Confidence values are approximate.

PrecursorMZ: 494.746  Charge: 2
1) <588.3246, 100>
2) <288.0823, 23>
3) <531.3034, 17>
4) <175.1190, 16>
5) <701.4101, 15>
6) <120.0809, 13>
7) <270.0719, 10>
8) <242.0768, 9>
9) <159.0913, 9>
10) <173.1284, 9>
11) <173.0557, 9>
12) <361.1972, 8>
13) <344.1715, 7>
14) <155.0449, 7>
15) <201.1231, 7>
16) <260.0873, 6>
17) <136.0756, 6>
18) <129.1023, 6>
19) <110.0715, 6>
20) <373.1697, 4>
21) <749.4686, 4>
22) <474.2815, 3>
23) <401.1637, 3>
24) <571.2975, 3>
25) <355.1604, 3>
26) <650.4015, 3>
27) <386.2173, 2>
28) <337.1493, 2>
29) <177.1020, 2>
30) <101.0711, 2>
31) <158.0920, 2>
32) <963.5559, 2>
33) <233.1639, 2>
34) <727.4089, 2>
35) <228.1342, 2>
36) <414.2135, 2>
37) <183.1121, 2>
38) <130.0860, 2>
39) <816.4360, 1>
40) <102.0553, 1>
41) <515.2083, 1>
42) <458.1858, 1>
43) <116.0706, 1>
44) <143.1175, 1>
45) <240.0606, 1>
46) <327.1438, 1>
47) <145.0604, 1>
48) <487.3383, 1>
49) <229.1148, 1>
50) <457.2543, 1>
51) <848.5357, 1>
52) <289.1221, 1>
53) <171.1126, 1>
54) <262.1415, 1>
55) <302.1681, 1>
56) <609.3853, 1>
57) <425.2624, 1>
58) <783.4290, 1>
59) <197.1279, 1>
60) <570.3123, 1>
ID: [+27.9949]-SGDIGGLWR
Match confidence: 0.85
Close rivals: S[+27.9949]GDIGGLWR 0.05
The peaks do not settle the modification site.
Modifications: formylation on the N-terminus | Chemical formula: C43H65N13O14 | Theoretical neutral mass: 987.4774 Da | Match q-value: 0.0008 | Source protein: Flavin-containing monooxygenase 5 (Fmo5, P97872) | Residues: 35-43 | Species: Mus musculus | Measured neutral mass: 987.477 Da
Fragment assignments, assuming the first: 588.3246: y5 | 288.0823: b3 | 531.3034: y4 | 175.1190: y1 | 701.4101: y6 | 270.0719: b3-H2O | 159.0913: Imm-W | 173.0557: b2 | 361.1972: y2 | 344.1715: y2-NH3 | 155.0449: b2-H2O | 260.0873: a3 | 373.1697: a4 | 474.2815: y3 | 401.1637: b4 | 571.2975: y5-NH3 | 158.0920: y1-NH3 | 228.1342: int. IGG | 414.2135: int. GGLW | 816.4360: y7 | 515.2083: b6 | 458.1858: b5 | 143.1175: int. IG-CO | 145.0604: a2 | 457.2543: y3-NH3 | 171.1126: int. IG

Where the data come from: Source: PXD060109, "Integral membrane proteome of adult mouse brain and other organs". Species sampled: Mus musculus. Membrane preparations extracted with 100 mM Na2CO3 pH 11, pellets solubilized in ComplexioLyte91, short SDS-PAGE, in-gel tryptic digestion; nanoLC C18 reversed-phase, LTQ Orbitrap XL (also Q Exactive HF-X), label-free quantification. The sample: genotype: wild type; material: bladder; extract: integral membrane fraction (carbonate-extracted); time: adult. Protease: trypsin.